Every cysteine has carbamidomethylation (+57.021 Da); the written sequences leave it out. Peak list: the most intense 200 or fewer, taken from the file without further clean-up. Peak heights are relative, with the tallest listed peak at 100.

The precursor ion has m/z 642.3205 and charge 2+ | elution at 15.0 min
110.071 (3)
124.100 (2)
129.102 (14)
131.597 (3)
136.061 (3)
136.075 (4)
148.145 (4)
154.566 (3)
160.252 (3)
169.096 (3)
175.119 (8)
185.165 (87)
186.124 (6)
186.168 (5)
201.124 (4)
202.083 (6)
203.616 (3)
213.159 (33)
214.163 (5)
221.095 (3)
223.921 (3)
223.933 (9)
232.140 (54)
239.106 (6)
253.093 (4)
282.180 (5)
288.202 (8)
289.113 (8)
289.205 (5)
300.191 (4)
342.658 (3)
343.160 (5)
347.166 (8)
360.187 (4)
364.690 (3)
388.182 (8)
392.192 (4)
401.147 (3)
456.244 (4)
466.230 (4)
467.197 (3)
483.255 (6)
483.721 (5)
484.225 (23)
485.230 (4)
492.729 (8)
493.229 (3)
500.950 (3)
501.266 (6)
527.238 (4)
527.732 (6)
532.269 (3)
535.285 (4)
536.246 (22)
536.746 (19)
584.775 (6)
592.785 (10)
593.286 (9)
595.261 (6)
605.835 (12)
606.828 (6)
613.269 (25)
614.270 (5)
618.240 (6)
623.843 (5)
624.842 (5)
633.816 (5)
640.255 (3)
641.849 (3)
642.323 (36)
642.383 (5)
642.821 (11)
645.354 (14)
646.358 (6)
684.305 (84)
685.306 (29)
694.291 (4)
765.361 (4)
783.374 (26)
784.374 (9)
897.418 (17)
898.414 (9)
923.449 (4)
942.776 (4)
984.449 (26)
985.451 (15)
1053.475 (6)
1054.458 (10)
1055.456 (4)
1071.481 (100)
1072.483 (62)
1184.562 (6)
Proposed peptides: {"VLSSNVAEHDGR": "99%"}
Elemental formula: C52H86N18O20 | Monoisotopic mass: 1282.6266 Da | Error: -0.1 ppm | Matched intensity: 81% | Bonds covered: 11 of 11 | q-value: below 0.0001 | Observed mass: 1282.626 Da | Order not shown by the fragments: none
Assignments:
ion	m/z
y1	175.119
y2	232.140
y3	347.166
y4	484.225
y5	613.269
y6	684.305
y6^2	342.658
y7	783.374
y7^2	392.192
y8	897.418
y9	984.449
y9^2	492.729
y10	1071.481
y10^2	536.246
y11	1184.562
y11^2	592.785
b2	213.159
b3	300.191
b5	501.266
y4-NH3	467.197
y5-H2O	595.261
y7-H2O	765.361
y9-H2O^2	483.721
y10-H2O	1053.475
y10-NH3	1054.458
y10-H2O^2	527.238
y10-NH3^2	527.732
b3-H2O	282.180
b5-H2O	483.255
a2	185.165
precursor^2	642.323
int LS	201.124
int SN	202.083
int HD	253.093
int SSN	289.113
int SSNV	388.182
Imm-H	110.071
a2 isotope	186.168
b2 isotope	214.163
y4 isotope	485.230
y9^2 isotope	493.229
y10^2 isotope	536.746
y11^2 isotope	593.286
y5 isotope	614.270
precursor^2 isotope	642.821
y6 isotope	685.306
y7 isotope	784.374
y8 isotope	898.414
y9 isotope	985.451
y10-NH3 isotope	1055.456
y10 isotope	1072.483

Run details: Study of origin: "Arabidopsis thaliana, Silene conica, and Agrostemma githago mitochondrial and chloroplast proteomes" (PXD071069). The sample: organism: Arabidopsis thaliana; strain: Col-0; material: purified chloroplasts from rosette leaves; time: about 9 weeks after sowing; medium: potting mix, short day (10 h light); extract: PreOmics iST lysis, S-trap tryptic digest. The enzyme used for digestion was trypsin. Acquisition: HCD on Q Exactive HF.